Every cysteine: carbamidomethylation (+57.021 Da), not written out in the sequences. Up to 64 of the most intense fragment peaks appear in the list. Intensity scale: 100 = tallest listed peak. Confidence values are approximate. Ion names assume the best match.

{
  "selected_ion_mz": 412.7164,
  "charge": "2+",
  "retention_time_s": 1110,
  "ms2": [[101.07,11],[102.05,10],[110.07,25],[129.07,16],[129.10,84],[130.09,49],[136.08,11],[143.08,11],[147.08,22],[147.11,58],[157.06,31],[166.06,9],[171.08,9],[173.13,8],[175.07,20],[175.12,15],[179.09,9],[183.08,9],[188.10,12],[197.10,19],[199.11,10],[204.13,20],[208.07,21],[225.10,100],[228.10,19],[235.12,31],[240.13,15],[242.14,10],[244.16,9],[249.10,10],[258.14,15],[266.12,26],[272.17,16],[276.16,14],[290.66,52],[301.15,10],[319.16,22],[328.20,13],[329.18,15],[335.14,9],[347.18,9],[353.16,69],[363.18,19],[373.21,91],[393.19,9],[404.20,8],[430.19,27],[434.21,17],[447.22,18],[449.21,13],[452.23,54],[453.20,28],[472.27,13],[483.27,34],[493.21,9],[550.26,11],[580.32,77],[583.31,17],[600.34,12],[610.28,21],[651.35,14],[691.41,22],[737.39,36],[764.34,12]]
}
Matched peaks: 147.11 y1+; 276.16 y2+; 373.21 y3+; 472.27 y4+; 600.34 y5+; 737.39 y6+; 225.10 b2+; 353.16 b3+; 452.23 b4+; 129.10 y1-H2O+; 130.09 y1-NH3+; 258.14 y2-H2O+; 583.31 y5-NH3+; 335.14 b3-H2O+; 434.21 b4-H2O+; 197.10 a2+; 404.20 precursor-NH3++; 101.07 immonium Q; 102.05 immonium E; 110.07 immonium H
Ranked matches:
#1 SHQVPEK, 99%
Modified residues: none
Chemical formula: C35H57N11O12
Calculated monoisotopic mass: 823.4188 Da
Share of listed intensity explained: 47%
Cleavages seen: 6 of 6
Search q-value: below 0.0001
Protein match: Cilia- and flagella-associated protein 45 (g.23216, A0A1B6F740)
Neutral mass: 823.418 Da
Residues the ladder does not order: none

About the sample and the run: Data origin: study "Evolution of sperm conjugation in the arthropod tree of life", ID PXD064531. Sample conditions: organism: Cuerna striata; material: spermatostyles (pooled from several males); extract: SDS-PAGE gel slice, in-gel tryptic digest; fraction: gel slice 2. Digestion was done with trypsin. Note that the instrument was Orbitrap Fusion Lumos.